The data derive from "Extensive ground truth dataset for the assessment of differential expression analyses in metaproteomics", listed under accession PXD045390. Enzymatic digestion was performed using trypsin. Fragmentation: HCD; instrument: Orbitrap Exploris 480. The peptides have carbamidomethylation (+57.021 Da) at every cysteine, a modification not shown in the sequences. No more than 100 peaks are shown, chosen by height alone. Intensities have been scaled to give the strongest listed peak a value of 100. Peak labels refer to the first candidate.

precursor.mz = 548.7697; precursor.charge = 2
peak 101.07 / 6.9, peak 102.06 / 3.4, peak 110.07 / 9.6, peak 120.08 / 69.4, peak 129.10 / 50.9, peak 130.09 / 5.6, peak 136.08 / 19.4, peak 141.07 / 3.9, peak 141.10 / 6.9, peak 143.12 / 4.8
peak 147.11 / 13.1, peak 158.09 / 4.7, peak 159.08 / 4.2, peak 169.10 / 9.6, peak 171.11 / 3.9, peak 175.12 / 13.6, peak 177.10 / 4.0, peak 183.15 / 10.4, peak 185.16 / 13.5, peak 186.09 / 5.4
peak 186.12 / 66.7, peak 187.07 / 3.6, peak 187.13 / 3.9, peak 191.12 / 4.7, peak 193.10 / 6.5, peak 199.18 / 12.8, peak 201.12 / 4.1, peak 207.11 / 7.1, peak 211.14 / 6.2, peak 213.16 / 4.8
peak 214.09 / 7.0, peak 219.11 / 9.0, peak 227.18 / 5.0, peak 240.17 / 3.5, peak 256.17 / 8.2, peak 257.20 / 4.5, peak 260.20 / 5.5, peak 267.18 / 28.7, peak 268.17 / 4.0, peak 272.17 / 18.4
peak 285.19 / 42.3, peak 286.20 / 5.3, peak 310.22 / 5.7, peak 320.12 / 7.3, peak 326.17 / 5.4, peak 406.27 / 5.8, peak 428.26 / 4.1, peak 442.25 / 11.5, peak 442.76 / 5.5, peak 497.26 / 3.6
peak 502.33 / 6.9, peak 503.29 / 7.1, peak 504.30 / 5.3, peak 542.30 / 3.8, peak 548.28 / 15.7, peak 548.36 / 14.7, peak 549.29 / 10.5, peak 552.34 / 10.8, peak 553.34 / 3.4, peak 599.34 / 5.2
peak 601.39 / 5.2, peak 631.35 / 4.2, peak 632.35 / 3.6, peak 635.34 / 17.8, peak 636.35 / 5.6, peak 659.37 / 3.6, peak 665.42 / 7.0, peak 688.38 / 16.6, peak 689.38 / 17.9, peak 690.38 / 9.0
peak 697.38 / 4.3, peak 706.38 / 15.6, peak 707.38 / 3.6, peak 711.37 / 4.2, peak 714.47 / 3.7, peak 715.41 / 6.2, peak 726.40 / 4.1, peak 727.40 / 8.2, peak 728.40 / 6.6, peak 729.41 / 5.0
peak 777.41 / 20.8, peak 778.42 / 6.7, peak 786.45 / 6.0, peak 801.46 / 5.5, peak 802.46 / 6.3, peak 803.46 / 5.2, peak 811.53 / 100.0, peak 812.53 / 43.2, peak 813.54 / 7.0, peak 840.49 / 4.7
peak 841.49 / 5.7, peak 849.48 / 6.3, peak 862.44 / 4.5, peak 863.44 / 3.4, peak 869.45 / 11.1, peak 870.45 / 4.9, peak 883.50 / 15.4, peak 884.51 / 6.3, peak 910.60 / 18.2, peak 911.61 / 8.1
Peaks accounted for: 102.06 -> imm E, 120.08 -> imm F, 129.10 -> y1-H2O, 130.09 -> y1-NH3, 136.08 -> imm Y, 147.11 -> y1, 320.12 -> b3, 635.34 -> y5, 636.35 -> y5 isotope, 706.38 -> y6, 707.38 -> y6 isotope, 777.41 -> y7, 778.42 -> y7 isotope
Shortlist:
1) DGFAAPEVYK: 99%
Mods: none; Calculated monoisotopic mass: 1095.5237 Da; Explained intensity: 22%; Bond coverage: 4 of 9; Observed mass: 1095.525 Da
Likely interfering peptide: GKVPLVLELK, 2+, precursor 548.36. Ions: 186.12 -> b2, 260.20 -> y2, 285.19 -> b3, 502.33 -> y4, 601.39 -> y5, 714.47 -> y6, 811.53 -> y7, 910.60 -> y8